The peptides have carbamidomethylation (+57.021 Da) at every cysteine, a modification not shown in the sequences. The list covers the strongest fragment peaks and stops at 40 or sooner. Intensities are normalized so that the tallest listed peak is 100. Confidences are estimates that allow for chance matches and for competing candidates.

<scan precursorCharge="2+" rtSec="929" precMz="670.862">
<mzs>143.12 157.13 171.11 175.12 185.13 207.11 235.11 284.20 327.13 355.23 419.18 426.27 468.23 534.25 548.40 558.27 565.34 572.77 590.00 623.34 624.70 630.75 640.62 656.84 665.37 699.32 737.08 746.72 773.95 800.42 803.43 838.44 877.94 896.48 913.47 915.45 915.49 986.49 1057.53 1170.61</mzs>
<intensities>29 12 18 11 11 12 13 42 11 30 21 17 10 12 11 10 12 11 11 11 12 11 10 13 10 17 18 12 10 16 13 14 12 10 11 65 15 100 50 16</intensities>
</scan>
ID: AVLACINISSMR(+6)
Assignment confidence: unlikely
Observed mass: 1339.709 Da
Fragment ions: a2 143.12; int(LA-CO) 157.13; b2 171.11; int(LA) 185.13; b3 284.20; b4 355.23; y4-H2O 468.23; b8-NH3 838.44; y8 986.49; y9 1057.53; y10 1170.61

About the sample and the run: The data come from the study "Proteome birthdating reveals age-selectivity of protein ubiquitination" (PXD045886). Taxonomy: Homo sapiens. Sample details: treatment: vehicle (DMSO). The peptides result from digestion with trypsin. Instrument and fragmentation method: Orbitrap Fusion Lumos, HCD.